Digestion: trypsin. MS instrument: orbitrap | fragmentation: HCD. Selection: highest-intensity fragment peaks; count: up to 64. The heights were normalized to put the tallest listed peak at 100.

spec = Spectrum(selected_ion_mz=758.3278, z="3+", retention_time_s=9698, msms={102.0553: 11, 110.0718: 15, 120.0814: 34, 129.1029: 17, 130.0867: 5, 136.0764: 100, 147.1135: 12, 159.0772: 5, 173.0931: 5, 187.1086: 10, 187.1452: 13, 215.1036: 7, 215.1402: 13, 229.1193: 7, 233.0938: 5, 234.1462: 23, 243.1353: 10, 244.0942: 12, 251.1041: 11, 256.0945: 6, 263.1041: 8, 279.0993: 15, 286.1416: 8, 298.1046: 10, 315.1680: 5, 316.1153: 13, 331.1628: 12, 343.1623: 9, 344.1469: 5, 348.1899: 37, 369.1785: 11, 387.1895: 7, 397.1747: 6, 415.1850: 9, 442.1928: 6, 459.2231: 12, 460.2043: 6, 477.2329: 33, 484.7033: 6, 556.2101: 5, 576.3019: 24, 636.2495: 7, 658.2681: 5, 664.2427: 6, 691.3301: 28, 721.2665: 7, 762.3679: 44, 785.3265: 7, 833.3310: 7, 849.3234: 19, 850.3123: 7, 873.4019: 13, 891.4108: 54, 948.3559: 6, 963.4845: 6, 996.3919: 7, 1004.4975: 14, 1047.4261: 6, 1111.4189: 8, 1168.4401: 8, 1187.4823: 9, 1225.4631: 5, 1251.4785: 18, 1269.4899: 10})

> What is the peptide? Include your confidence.
YDTM[Oxidation]HGQFDGTIEADVENSK
Confidence: 99%
Alternatives: none

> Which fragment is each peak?
E immonium 102.06, H immonium 110.07, F immonium 120.08, y1-H2O 129.10, y1-NH3 130.09, Y immonium 136.08, y1 147.11, GT internal 159.08, DV-CO internal 187.11, TI-CO internal 187.15, DV internal 215.10, TI internal 215.14, VE internal 229.12, y2 234.15, IE internal 243.14, EN internal 244.09, a2 251.10, FD internal 263.10, b2 279.10, ADV internal 286.14, EAD-H2O internal 298.10, EAD internal 316.12, y3-NH3 331.16, VEN internal 343.16, DVE internal 344.15, y3 348.19, DGTI internal 387.19, EADV internal 415.19, y4-H2O 459.22, y4-NH3 460.20, y4 477.23, b9++ 556.21, y5 576.30, a5 636.25, b5 664.24, y6 691.33, b6 721.27, y7 762.37, b7-CH4SO 785.33, b7 849.32, y8-H2O 873.40, y8 891.41, b8 996.39, y9 1004.50, b9-CH4SO 1047.43, b9 1111.42, b10 1168.44, b11-H2O 1251.48, b11 1269.49

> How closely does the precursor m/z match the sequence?
The calculated m/z equals 758.3269; accordingly, the error equals +1.1 ppm.

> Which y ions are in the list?
y1, y2, y3, y4, y5, y6, y7, y8 and y9.

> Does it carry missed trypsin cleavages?
Count: 0.